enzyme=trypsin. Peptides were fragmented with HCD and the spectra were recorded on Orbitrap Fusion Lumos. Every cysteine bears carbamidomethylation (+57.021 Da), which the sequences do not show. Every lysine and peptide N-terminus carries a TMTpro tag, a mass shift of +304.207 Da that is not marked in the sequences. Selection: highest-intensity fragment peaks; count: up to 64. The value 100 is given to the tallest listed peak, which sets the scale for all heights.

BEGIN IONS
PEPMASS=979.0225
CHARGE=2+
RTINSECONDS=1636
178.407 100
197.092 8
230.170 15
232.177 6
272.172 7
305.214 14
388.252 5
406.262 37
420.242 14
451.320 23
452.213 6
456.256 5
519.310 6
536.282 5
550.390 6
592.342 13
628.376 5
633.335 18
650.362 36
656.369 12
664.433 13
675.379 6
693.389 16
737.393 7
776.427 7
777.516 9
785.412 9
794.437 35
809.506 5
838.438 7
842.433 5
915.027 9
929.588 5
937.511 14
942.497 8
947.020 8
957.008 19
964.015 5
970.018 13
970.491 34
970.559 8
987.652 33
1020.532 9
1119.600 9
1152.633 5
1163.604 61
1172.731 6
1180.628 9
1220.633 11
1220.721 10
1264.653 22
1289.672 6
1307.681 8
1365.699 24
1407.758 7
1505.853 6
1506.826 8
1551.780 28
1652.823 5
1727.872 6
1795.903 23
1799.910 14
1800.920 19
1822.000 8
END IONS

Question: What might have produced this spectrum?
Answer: TWTTPEVTSPPPSPR
Confidence: 99%

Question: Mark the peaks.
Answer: y2 (272.172); whole tag (305.214); b1 (406.262); y4 (456.256); y5-NH3 (536.282); b2 (592.342); y6-NH3 (633.335); y6 (650.362); b3-H2O (675.379); b3 (693.389); y7 (737.393); b4-H2O (776.427); b4 (794.437); y8 (838.438); y9 (937.511); p-H2O^2 (970.018); b6 (1020.532); b7 (1119.600); y11 (1163.604); y12 (1264.653); b9-H2O (1289.672); b9 (1307.681); y13 (1365.699); y14 (1551.780)

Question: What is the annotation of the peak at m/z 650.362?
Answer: The peak at m/z 650.362 comes from y6, that is, the last 6 residues (PPPSPR), charge 1+.

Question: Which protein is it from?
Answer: Rab9 effector protein with kelch motifs (RABEPK, Q7Z6M1), residues 125 to 139.

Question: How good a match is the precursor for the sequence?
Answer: Error +1.4 ppm vs. calculated m/z 979.0211.

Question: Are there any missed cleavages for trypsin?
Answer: No.